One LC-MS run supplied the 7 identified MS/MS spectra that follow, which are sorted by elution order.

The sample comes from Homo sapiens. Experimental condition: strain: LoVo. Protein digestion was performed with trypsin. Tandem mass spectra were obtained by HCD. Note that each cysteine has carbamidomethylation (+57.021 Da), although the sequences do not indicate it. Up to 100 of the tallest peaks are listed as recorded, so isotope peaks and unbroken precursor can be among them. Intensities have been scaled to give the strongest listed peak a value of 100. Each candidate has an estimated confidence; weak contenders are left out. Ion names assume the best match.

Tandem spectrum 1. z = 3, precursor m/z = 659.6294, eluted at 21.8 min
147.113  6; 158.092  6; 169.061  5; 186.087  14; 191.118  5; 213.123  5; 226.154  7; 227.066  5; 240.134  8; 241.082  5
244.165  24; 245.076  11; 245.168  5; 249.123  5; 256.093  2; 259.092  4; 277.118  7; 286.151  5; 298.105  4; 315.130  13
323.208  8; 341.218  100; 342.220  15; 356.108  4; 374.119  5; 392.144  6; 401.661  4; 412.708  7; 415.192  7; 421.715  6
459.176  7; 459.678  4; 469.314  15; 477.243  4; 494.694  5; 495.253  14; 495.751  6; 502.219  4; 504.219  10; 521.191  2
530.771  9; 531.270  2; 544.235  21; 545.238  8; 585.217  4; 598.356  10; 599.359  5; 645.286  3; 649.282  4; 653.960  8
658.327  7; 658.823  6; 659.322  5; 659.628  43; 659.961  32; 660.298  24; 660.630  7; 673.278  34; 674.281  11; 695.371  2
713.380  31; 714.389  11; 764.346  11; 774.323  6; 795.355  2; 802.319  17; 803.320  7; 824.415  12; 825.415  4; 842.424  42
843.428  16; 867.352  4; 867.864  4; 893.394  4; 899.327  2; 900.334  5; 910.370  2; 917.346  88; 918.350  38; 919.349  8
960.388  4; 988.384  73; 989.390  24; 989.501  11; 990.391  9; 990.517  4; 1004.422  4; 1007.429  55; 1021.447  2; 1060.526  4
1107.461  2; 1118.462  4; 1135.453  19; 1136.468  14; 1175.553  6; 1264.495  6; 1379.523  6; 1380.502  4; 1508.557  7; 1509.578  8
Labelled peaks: 147.113 -> y1+ +K, 244.165 -> y2+ +P, 341.218 -> y3+ +P, 469.314 -> y4+ +K, 598.356 -> y5+ +E, 713.380 -> y6+ +D, 842.424 -> y7+ +E, 421.715 -> y7++, 989.501 -> y8+ +F, 495.253 -> y8++, 1060.526 -> y9+ +A, 530.771 -> y9++, 1175.553 -> y10+ +D, 286.151 -> b2+ +RE, 415.192 -> b3+ +E, 544.235 -> b4+ +E, 673.278 -> b5+ +E, 802.319 -> b6+ +E, 401.661 -> b6++, 917.346 -> b7+ +D, 459.176 -> b7++, 988.384 -> b8+ +A, 494.694 -> b8++, 1135.453 -> b9+ +F, 1264.495 -> b10+ +E, 1379.523 -> b11+ +D, 1508.557 -> b12+ +E, 867.352 -> b14++ +KP, 226.154 -> y2-H2O+, 323.208 -> y3-H2O+, 695.371 -> y6-H2O+, 824.415 -> y7-H2O+, 412.708 -> y7-H2O++, 899.327 -> b7-H2O+, 645.286 -> a5+, 774.323 -> a6+, 960.388 -> a8+, 1107.461 -> a9+, 659.628 -> p+++, 227.066 -> int. ED-H2O, 241.082 -> int. EE-H2O, 245.076 -> int. ED, 249.123 -> int. FE-CO, 259.092 -> int. EE, 277.118 -> int. FE, 356.108 -> int. EED-H2O, 374.119 -> int. EED, 392.144 -> int. FED, 245.168 -> y2+ isotope, 342.220 -> y3+ isotope, 459.678 -> b7++ isotope, 495.751 -> y8++ isotope, 531.270 -> y9++ isotope, 545.238 -> b4+ isotope, 599.359 -> y5+ isotope, 659.961 -> p+++ isotope, 660.298 -> p+++ 2nd isotope, 660.630 -> p+++ 3rd isotope, 674.281 -> b5+ isotope, 714.389 -> y6+ isotope, 803.320 -> b6+ isotope, 825.415 -> y7-H2O+ isotope, 843.428 -> y7+ isotope, 918.350 -> b7+ isotope, 919.349 -> b7+ 2nd isotope, 989.390 -> b8+ isotope, 990.391 -> b8+ 2nd isotope
Sequences that fit:
#1 REEEEEDAFEDEKPPK (confidence 0.99)
Source protein: DNA repair protein complementing XP-C cells (XPC, Q01831); Position in protein: 29-44; Stretches of unproven order: R1-E2

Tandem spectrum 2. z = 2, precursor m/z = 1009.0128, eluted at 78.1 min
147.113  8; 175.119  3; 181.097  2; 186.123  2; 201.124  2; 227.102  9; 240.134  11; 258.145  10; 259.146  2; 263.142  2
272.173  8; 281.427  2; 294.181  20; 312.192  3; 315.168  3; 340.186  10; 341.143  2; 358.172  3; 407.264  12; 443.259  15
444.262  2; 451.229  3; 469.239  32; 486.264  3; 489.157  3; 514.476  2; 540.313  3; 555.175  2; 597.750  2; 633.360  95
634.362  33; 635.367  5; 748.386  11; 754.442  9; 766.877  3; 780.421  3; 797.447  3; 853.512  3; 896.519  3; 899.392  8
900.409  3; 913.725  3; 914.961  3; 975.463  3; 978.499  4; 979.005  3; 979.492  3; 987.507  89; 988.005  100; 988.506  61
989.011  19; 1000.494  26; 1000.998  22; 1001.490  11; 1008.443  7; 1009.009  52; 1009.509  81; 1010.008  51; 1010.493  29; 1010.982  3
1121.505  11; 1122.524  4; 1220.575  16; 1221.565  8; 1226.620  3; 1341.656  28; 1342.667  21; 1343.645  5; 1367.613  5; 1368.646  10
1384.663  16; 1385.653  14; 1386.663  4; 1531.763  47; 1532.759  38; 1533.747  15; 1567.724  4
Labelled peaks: 147.113 -> y1+ +K, 294.181 -> y2+ +F, 407.264 -> y3+ +L, 633.360 -> y5+ +PE, 748.386 -> y6+ +D, 1121.505 -> y9+ +EED, 1220.575 -> y10+ +V, 1531.763 -> y13+ +PTI, 358.172 -> b3+ +[Carbamyl]-KEG, 486.264 -> b4+ +K, 797.447 -> b7+ +PTI, 896.519 -> b8+ +V, 1384.663 -> b12+, 914.961 -> y16-NH3++, 341.143 -> b3-NH3+, 469.239 -> b4-NH3+, 780.421 -> b7-NH3+, 1367.613 -> b12-NH3+, 1000.494 -> p-NH3++, 1009.009 -> p++, 186.123 -> int. GK, 227.102 -> int. PE, 312.192 -> int. PTI, 315.168 -> int. EGK, 340.186 -> int. PEL, 634.362 -> y5+ isotope, 635.367 -> y5+ 2nd isotope, 1000.998 -> p-NH3++ isotope, 1009.509 -> p++ isotope, 1010.008 -> p++ 2nd isotope, 1532.759 -> y13+ isotope
Sequences that fit:
#1 [Carbamyl]-KEGKPTIVEEDDPELFK (confidence 0.99)
Source protein: DnaJ homolog subfamily C member 8 (DNAJC8, O75937); Position in protein: 143-159; Stretches of unproven order: K1-G3, P5-I7, E9-D11, P13-E14

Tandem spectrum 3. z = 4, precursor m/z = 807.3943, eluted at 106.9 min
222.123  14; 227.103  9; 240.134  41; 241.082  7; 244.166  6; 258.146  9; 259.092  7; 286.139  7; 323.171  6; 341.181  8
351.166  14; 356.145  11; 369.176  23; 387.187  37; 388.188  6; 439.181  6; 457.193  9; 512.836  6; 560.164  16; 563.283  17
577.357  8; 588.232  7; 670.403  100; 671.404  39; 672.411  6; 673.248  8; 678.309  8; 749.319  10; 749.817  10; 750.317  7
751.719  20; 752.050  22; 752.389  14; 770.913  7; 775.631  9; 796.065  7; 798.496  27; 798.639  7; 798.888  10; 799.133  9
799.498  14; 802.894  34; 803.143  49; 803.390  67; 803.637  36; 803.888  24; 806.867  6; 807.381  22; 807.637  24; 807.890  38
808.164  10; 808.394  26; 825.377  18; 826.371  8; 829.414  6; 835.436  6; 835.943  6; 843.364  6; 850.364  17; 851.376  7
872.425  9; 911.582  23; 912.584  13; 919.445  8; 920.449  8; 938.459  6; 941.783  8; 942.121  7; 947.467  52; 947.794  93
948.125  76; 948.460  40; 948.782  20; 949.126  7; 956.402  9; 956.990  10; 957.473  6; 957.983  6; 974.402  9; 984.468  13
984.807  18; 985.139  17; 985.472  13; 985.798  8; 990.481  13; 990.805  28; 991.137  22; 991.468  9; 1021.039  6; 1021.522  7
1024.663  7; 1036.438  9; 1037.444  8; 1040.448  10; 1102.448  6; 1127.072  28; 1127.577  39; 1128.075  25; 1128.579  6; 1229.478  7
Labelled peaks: 670.403 -> y5+, 798.496 -> y6+ +K, 911.582 -> y7+ +L, 1024.663 -> y8+ +L, 512.836 -> y8++, 577.357 -> y9++ +E, 770.913 -> y12++ +EEE, 835.436 -> y13++ +E, 956.990 -> y15++ +NE, 1021.039 -> y16++ +K, 1127.072 -> y18++ +PD, 751.719 -> y18+++, 947.467 -> y23+++, 990.481 -> y24+++ +E, 258.146 -> b2+ +EK, 387.187 -> b3+ +E, 843.364 -> b7+, 974.402 -> b8+ +M, 240.134 -> b2-H2O+, 369.176 -> b3-H2O+, 956.402 -> b8-H2O+, 802.894 -> p-H2O++++, 803.143 -> p-NH3++++, 227.103 -> int. EP, 241.082 -> int. EE-H2O, 259.092 -> int. EE, 341.181 -> int. PDK, 356.145 -> int. EPE, 457.193 -> int. PEET, 588.232 -> int. PEETM, 388.188 -> b3+ isotope, 671.404 -> y5+ isotope, 672.411 -> y5+ 2nd isotope, 752.050 -> y18+++ isotope, 752.389 -> y18+++ 2nd isotope, 803.390 -> p-NH3++++ isotope, 803.637 -> p-NH3++++ 2nd isotope, 803.888 -> p-NH3++++ 3rd isotope, 835.943 -> y13++ isotope, 912.584 -> y7+ isotope, 947.794 -> y23+++ isotope, 948.125 -> y23+++ 2nd isotope, 948.460 -> y23+++ 3rd isotope, 1127.577 -> y18++ isotope, 1128.075 -> y18++ 2nd isotope, 1128.579 -> y18++ 3rd isotope
Sequences that fit:
#1 EKEPEETMPDKNEEEEEELLKPVWIR (confidence 0.99)
Source protein: Ribonuclease 3 (DROSHA, Q9NRR4); Position in protein: 389-414; Stretches of unproven order: E1-K2, P4-T7, P9-D10, N12-E13, P22-R26

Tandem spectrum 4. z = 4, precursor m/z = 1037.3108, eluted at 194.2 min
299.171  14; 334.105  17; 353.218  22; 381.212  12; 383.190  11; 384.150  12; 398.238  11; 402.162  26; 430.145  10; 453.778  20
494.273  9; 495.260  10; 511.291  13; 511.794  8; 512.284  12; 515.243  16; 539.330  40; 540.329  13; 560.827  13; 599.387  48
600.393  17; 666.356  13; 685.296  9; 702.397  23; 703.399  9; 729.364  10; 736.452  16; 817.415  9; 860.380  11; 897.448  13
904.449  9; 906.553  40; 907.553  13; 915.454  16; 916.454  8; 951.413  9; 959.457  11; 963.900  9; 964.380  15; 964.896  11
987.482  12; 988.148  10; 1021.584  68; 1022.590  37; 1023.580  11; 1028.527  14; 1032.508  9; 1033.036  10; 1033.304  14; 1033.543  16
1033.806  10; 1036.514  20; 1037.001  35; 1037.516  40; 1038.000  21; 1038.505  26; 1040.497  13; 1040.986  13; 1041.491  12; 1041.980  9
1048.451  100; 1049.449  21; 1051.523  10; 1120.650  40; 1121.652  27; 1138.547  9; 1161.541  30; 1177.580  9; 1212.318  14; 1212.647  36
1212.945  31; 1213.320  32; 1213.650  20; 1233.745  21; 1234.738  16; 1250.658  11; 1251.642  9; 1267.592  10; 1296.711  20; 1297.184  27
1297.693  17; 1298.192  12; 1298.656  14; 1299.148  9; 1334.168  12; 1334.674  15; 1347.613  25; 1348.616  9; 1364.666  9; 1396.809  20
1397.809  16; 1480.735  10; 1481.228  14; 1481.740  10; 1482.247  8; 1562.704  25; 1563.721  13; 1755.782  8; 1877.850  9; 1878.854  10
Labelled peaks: 599.387 -> y5+, 736.452 -> y6+ +H, 906.553 -> y8+ +GL, 453.778 -> y8++, 1021.584 -> y9+ +N[Deamidated], 511.291 -> y9++, 1120.650 -> y10+ +V, 560.827 -> y10++, 1233.745 -> y11+ +L, 1396.809 -> y12+ +Y, 1296.711 -> y25++, 1212.318 -> y35+++, 299.171 -> b3+ +QLG, 398.238 -> b4+ +V, 512.284 -> b5+ +N, 381.212 -> b4-NH3+, 494.273 -> b5-H2O+, 495.260 -> b5-NH3+, 817.415 -> b16-H2O++, 1033.036 -> p-NH3++++, 511.794 -> y9++ isotope, 600.393 -> y5+ isotope, 907.553 -> y8+ isotope, 1022.590 -> y9+ isotope, 1121.652 -> y10+ isotope, 1212.647 -> y35+++ isotope, 1234.738 -> y11+ isotope, 1397.809 -> y12+ isotope
Sequences that fit:
#1 QLGVNPSTTGTQELKPGLEGSLGVGDTLYLVN[Deamidated]GLHPLTLR (confidence 0.90)
Source protein: Bifunctional polynucleotide phosphatase/kinase (PNKP, Q96T60); Position in protein: 66-105; Stretches of unproven order: Q1-G3, P6-K15, P16-L28, G33-L34, P36-R40

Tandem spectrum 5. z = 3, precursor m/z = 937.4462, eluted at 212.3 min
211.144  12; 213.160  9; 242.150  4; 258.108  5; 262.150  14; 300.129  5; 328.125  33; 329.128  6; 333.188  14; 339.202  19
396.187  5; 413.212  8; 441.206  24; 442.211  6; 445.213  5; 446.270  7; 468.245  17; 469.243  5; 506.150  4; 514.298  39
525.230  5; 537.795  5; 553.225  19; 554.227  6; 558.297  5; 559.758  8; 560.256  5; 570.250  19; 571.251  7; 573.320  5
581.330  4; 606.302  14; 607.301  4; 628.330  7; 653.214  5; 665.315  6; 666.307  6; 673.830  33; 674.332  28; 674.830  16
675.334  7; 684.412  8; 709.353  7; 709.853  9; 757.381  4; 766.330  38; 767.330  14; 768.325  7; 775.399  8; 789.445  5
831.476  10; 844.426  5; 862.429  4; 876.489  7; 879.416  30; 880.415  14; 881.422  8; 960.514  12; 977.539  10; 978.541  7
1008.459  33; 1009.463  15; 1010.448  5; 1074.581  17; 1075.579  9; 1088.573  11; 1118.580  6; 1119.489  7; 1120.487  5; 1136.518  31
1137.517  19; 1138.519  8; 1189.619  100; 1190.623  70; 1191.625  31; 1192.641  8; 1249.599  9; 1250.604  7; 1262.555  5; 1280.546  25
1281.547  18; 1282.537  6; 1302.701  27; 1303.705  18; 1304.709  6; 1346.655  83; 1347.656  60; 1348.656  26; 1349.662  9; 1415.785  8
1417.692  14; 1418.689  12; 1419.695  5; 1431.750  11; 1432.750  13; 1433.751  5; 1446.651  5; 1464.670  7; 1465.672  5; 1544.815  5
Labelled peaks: 262.150 -> y2+ +SR, 333.188 -> y3+ +A, 446.270 -> y4+ +L, 606.302 -> y5+ +C, 766.330 -> y6+ +C, 879.416 -> y7+ +I, 1008.459 -> y8+ +E, 1136.518 -> y9+ +Q, 1249.599 -> y10+ +L, 1346.655 -> y11+ +P, 673.830 -> y11++, 1417.692 -> y12+ +A, 709.353 -> y12++, 213.160 -> b2+ +LV, 628.330 -> b7+, 775.399 -> b8+ +F, 862.429 -> b9+ +S, 1280.546 -> b13+, 1464.670 -> b15+ +IA, 1119.489 -> y9-NH3+, 559.758 -> y9-H2O++, 665.315 -> y11-NH3++, 757.381 -> b8-H2O+, 844.426 -> b9-H2O+, 1446.651 -> b15-H2O+, 211.144 -> int. PL, 242.150 -> int. LQ, 258.108 -> int. QE, 339.202 -> int. PLQ, 468.245 -> int. PLQE, 581.330 -> int. PLQEI, 469.243 -> int. PLQE isotope, 560.256 -> y9-H2O++ isotope, 607.301 -> y5+ isotope, 674.332 -> y11++ isotope, 674.830 -> y11++ 2nd isotope, 675.334 -> y11++ 3rd isotope, 709.853 -> y12++ isotope, 767.330 -> y6+ isotope, 880.415 -> y7+ isotope, 881.422 -> y7+ 2nd isotope, 1009.463 -> y8+ isotope, 1120.487 -> y9-NH3+ isotope, 1137.517 -> y9+ isotope, 1138.519 -> y9+ 2nd isotope, 1250.604 -> y10+ isotope, 1281.547 -> b13+ isotope, 1347.656 -> y11+ isotope, 1348.656 -> y11+ 2nd isotope, 1349.662 -> y11+ 3rd isotope, 1418.689 -> y12+ isotope, 1419.695 -> y12+ 2nd isotope, 1465.672 -> b15+ isotope
Sequences that fit:
#1 LVATDGAFSMDGDIAPLQEICCLASR (confidence 0.99)
Source protein: 2-amino-3-ketobutyrate coenzyme A ligase, mitochondrial (GCAT, O75600); Position in protein: 198-223; Stretches of unproven order: L1-V2, A3-A7, M10-D13, S25-R26

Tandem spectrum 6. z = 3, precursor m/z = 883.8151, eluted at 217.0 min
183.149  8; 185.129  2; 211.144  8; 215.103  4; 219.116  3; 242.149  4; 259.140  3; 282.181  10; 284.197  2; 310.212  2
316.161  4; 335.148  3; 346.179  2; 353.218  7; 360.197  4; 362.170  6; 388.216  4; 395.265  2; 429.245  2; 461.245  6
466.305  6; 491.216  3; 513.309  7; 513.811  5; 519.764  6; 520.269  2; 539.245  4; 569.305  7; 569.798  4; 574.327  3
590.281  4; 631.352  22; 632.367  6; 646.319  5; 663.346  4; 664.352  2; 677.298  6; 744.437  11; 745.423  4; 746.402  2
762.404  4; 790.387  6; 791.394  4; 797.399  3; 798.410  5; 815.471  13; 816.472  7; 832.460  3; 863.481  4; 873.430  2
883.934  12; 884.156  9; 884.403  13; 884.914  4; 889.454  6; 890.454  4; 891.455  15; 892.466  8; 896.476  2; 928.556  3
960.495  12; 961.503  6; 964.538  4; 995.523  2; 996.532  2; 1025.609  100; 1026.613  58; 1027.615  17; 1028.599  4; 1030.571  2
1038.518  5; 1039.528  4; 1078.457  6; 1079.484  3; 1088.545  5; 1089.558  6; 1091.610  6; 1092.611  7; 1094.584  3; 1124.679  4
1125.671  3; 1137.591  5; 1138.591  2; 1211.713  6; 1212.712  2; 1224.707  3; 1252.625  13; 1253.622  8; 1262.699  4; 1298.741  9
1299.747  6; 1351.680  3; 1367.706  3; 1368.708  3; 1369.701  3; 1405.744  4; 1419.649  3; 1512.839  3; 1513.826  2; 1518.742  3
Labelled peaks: 360.197 -> y3+ +GQR, 461.245 -> y4+ +T, 574.327 -> y5+ +L, 631.352 -> y6+ +G, 744.437 -> y7+ +I, 815.471 -> y8+ +A, 928.556 -> y9+ +L, 1025.609 -> y10+ +P, 513.309 -> y10++, 1124.679 -> y11+ +V, 1211.713 -> y12+ +S, 1298.741 -> y13+ +S, 1512.839 -> y15+ +DV, 259.140 -> b2+ +[Carbamyl]-SK, 316.161 -> b3+ +G, 429.245 -> b4+ +I, 663.346 -> b6+ +AY, 762.404 -> b7+ +V, 891.455 -> b8+ +E, 1038.518 -> b9+ +F, 519.764 -> b9++, 1137.591 -> b10+ +V, 569.305 -> b10++, 1252.625 -> b11+ +D, 1351.680 -> b12+ +V, 646.319 -> b6-NH3+, 183.149 -> int. PL-CO, 185.129 -> int. IA, 211.144 -> int. PL, 215.103 -> int. VD, 242.149 -> int. GIA, 282.181 -> int. PLA, 284.197 -> int. IGL, 310.212 -> int. VPL, 362.170 -> int. FVD, 395.265 -> int. PLAI, 491.216 -> int. EFVD, 513.811 -> y10++ isotope, 520.269 -> b9++ isotope, 664.352 -> b6+ isotope, 816.472 -> y8+ isotope, 892.466 -> b8+ isotope, 1026.613 -> y10+ isotope, 1027.615 -> y10+ 2nd isotope, 1039.528 -> b9+ isotope, 1138.591 -> b10+ isotope, 1212.712 -> y12+ isotope, 1253.622 -> b11+ isotope, 1299.747 -> y13+ isotope
Sequences that fit:
#1 [Carbamyl]-SKGIAYVEFVDVSSVPLAIGLTGQR (confidence 0.99)
Source protein: RNA-binding protein 39 (RBM39, Q14498); Position in protein: 193-217; Stretches of unproven order: S1-K2, A5-Y6, G23-R25

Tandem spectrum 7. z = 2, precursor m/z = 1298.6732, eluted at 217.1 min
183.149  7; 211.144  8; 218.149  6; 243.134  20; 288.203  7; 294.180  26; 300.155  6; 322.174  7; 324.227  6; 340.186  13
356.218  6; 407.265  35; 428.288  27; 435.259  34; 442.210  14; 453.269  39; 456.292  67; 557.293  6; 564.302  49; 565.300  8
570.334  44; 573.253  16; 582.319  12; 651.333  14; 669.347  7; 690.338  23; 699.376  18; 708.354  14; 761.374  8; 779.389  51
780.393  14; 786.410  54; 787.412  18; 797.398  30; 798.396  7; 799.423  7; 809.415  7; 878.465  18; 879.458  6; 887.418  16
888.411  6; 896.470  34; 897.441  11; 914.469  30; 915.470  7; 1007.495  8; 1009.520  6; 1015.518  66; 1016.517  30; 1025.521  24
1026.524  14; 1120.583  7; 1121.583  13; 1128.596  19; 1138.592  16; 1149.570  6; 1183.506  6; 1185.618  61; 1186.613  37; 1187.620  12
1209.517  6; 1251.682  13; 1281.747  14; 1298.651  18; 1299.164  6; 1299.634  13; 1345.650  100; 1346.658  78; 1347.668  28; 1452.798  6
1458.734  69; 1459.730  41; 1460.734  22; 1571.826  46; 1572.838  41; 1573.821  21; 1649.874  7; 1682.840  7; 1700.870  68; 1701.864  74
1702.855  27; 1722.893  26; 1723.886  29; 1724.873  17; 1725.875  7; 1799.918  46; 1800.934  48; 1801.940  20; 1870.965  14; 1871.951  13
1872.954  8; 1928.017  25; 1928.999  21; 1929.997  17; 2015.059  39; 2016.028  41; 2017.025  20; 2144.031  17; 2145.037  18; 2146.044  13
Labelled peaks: 288.203 -> y2+ +LR, 456.292 -> y4+ +PA, 570.334 -> y5+ +N, 699.376 -> y6+ +E, 786.410 -> y7+ +S, 914.469 -> y8+ +Q, 1015.518 -> y9+ +T, 1128.596 -> y10+ +L, 1185.618 -> y11+ +G, 1345.650 -> y12+ +C, 1458.734 -> y13+ +L, 1571.826 -> y14+ +L, 1700.870 -> y15+ +E, 1799.918 -> y16+ +V, 1870.965 -> y17+ +A, 2144.031 -> y20+ +ESG, 340.186 -> b3+ +EPI, 453.269 -> b4+ +L, 582.319 -> b5+ +E, 669.347 -> b6+ +S, 797.398 -> b8+ +GA, 896.470 -> b9+ +V, 1025.521 -> b10+ +E, 1138.592 -> b11+ +L, 1251.682 -> b12+ +L, 1682.840 -> b16+, 897.441 -> y8-NH3+, 322.174 -> b3-H2O+, 435.259 -> b4-H2O+, 564.302 -> b5-H2O+, 651.333 -> b6-H2O+, 708.354 -> b7-H2O+, 779.389 -> b8-H2O+, 878.465 -> b9-H2O+, 1007.495 -> b10-H2O+, 1120.583 -> b11-H2O+, 183.149 -> int. PI-CO, 211.144 -> int. PI, 243.134 -> int. LE, 300.155 -> int. AVE, 324.227 -> int. PIL, 356.218 -> int. ILE, 565.300 -> b5-H2O+ isotope, 780.393 -> b8-H2O+ isotope, 787.412 -> y7+ isotope, 798.396 -> b8+ isotope, 915.470 -> y8+ isotope, 1016.517 -> y9+ isotope, 1026.524 -> b10+ isotope, 1186.613 -> y11+ isotope, 1187.620 -> y11+ 2nd isotope, 1346.658 -> y12+ isotope, 1347.668 -> y12+ 2nd isotope, 1459.730 -> y13+ isotope, 1460.734 -> y13+ 2nd isotope, 1572.838 -> y14+ isotope, 1701.864 -> y15+ isotope, 1702.855 -> y15+ 2nd isotope, 1800.934 -> y16+ isotope, 1801.940 -> y16+ 2nd isotope, 2145.037 -> y20+ isotope, 2146.044 -> y20+ 2nd isotope
Sequences that fit:
#1 EPILESGAVELLCGLTQSENPALR (confidence 0.99)
Source protein: Armadillo repeat-containing protein 8 (ARMC8, Q8IUR7); Position in protein: 462-485; Stretches of unproven order: E1-I3, P21-A22, L23-R24